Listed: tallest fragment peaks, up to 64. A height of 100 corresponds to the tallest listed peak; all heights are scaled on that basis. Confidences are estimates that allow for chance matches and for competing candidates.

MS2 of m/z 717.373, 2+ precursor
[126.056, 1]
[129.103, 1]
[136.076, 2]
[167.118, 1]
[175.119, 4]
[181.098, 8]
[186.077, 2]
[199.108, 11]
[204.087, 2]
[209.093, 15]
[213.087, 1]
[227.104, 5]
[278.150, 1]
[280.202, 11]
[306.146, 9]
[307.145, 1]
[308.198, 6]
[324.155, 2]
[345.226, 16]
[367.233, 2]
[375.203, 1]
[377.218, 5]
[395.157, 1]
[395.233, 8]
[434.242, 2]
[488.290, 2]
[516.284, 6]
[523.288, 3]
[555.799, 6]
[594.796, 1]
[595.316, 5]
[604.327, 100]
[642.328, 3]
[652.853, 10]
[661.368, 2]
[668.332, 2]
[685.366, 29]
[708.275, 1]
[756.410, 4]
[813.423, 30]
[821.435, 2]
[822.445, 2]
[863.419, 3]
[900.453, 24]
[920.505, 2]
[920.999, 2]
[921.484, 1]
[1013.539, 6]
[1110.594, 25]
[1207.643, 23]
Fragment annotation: 175.119 y1+ | 345.226 y3+ | 685.366 y6+ | 813.423 y8+ | 900.453 y9+ | 1013.539 y10+ | 1110.594 y11+ | 555.799 y11++ | 1207.643 y12+ | 604.327 y12++ | 652.853 y13++ | 227.104 b2+ | 324.155 b3+ | 668.332 y6-NH3+ | 595.316 y12-H2O++ | 209.093 b2-H2O+ | 306.146 b3-H2O+ | 516.284 b5-H2O+ | 199.108 a2+ | 308.198 int(PPL) | 395.233 int(PPLS) | 523.288 int(PPLSGA)
Putative IDs:
1) EPPPLSGAPQDGIR: 99%
Chemical formula: C62H100N18O21
Calculated monoisotopic mass: 1432.7310 Da
Share of listed intensity explained: 83%
Cleavages seen: 9 of 13
Protein: Glycoprotein integral membrane protein 1 (GINM1, Q9NU53)
Observed mass: 1432.731 Da

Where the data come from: The sample was taken from Homo sapiens. The method of fragmentation was HCD.